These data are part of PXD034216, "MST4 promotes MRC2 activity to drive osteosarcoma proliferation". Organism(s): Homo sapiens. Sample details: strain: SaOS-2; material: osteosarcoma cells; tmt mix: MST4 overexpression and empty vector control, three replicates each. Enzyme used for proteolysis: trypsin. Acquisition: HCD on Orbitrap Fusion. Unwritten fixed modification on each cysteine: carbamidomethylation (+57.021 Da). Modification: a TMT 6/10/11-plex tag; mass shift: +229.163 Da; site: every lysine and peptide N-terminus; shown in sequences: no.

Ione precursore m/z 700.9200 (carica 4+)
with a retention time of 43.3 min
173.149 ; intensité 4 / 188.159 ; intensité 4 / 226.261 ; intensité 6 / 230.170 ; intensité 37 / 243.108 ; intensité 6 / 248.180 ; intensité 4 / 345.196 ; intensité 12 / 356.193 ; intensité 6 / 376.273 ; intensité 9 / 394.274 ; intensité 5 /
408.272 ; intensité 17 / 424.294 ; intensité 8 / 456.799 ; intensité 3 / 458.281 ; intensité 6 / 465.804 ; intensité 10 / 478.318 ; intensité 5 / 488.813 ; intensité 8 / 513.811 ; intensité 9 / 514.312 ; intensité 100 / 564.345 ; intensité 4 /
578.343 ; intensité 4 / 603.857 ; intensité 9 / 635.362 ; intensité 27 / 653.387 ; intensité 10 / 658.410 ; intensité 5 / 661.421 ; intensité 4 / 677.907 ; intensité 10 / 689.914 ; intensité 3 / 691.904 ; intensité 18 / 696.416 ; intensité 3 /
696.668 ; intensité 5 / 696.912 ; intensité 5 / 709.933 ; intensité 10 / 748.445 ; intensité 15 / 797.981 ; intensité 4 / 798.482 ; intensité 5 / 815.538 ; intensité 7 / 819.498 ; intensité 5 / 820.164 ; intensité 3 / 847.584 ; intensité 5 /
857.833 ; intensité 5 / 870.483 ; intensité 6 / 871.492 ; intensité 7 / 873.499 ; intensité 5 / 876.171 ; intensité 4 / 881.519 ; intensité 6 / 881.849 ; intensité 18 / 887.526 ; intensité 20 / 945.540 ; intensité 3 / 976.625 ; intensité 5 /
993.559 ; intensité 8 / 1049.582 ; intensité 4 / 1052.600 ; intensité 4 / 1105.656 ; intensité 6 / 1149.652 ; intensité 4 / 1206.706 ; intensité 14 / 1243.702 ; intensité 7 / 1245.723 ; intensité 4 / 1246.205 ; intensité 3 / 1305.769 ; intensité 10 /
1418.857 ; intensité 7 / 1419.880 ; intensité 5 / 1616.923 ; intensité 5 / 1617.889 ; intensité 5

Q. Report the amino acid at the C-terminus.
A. K = lysine.

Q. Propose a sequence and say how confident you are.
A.
1. DLKPN(+0.98)GANILVTEENKK 99%

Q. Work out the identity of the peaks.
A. whole tag (230.170), int. GAN (243.108), b1 (345.196), int. GANI (356.193), y1 (376.273), b3^2 (408.272), y3^2 (424.294), b4^2 (456.799), b2 (458.281), y4^2 (488.813), b5^2 (514.312), b7^2 (578.343), y6^2 (603.857), b8^2 (635.362), y7^2 (653.387), b9^2 (691.904), precursor-H2O^4 (696.416), precursor-NH3^4 (696.668), y8^2 (709.933), b10^2 (748.445), b11^2 (797.981), b11^2 13C (798.482), b3 (815.538), y16^3 (819.498), y3 (847.584), y12^2 (887.526), y4 (976.625), y14^2 (993.559), y5 (1105.656), y6 (1206.706), y7 (1305.769), y8 (1418.857)

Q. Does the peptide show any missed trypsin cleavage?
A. 1 left uncut: after K16.